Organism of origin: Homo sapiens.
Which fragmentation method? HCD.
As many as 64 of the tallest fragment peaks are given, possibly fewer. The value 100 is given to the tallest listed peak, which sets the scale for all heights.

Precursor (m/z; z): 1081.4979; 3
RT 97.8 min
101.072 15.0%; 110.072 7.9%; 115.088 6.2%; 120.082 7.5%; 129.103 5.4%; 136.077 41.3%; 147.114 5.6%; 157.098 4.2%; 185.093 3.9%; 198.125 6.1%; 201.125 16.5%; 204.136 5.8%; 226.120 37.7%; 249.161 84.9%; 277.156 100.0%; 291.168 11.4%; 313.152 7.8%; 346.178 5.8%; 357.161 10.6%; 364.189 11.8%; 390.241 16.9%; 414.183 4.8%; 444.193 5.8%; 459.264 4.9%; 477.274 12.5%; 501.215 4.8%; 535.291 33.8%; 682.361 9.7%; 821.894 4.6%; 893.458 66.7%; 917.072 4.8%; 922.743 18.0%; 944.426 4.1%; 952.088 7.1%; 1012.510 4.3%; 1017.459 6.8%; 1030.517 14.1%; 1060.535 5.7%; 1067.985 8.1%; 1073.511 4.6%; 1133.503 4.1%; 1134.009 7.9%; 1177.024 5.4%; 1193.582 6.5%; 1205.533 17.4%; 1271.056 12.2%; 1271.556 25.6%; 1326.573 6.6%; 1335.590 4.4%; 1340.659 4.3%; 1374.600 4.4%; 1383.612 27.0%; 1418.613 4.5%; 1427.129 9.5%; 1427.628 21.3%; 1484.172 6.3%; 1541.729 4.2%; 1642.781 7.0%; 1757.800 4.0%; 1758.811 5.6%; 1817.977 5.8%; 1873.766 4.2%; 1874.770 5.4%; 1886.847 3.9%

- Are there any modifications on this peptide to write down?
  No, none to report.

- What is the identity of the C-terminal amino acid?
  It is lysine (K).

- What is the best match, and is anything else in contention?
  IYISPQMGSMTFEDTSNFYHPNFPFSGK
Confidence: 99%

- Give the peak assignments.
  101.072 is imm(Q), 110.072 is imm(H), 120.082 is imm(F), 129.103 is y1-H2O, 136.077 is imm(Y), 147.114 is y1, 157.098 is int(SP-CO), 185.093 is int(SP), 198.125 is int(PQ-CO), 201.125 is int(IS), 204.136 is y2, 226.120 is int(PQ), 249.161 is a2, 277.156 is b2, 291.168 is y3, 313.152 is int(SPQ), 346.178 is int(YIS-H2O), 357.161 is int(PQM), 364.189 is int(YIS), 390.241 is b3, 414.183 is int(PQMG), 444.193 is int(SPQM), 459.264 is b4-H2O, 477.274 is b4, 501.215 is int(PQMGS), 535.291 is y5, 682.361 is y6, 821.894 is y14++, 893.458 is y8, 1012.510 is y9-H2O, 1017.459 is y17++, 1030.517 is y9, 1067.985 is y18++, 1133.503 is y19++, 1134.009 is y19++ M+1, 1177.024 is y20++, 1193.582 is y10, 1205.533 is y21++, 1271.056 is y22++, 1271.556 is y22++ M+1, 1326.573 is y23-NH3++, 1340.659 is y11, 1374.600 is y24-H2O++, 1383.612 is y24++, 1418.613 is y25-NH3++, 1427.129 is y25++, 1427.628 is y25++ M+1, 1541.729 is y13, 1642.781 is y14, 1757.800 is y15, 1758.811 is y15 M+1, 1886.847 is y16

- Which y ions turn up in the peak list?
  y1, y2, y3, y5, y6, y8, y9, y10, y11, y13, y14, y15, y16, y17, y18, y19, y20, y21, y22, y24 and y25.

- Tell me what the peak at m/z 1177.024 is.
  What appears at m/z 1177.024 is y20++, namely the last 20 residues (SMTFEDTSNFYHPNFPFSGK), charge 2+.

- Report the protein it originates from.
  Alpha-2-macroglobulin-like protein 1 (A2ML1, A8K2U0), residues 333 to 360.

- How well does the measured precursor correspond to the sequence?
  Error in ppm: +6.0 (calculated m/z 1081.4914).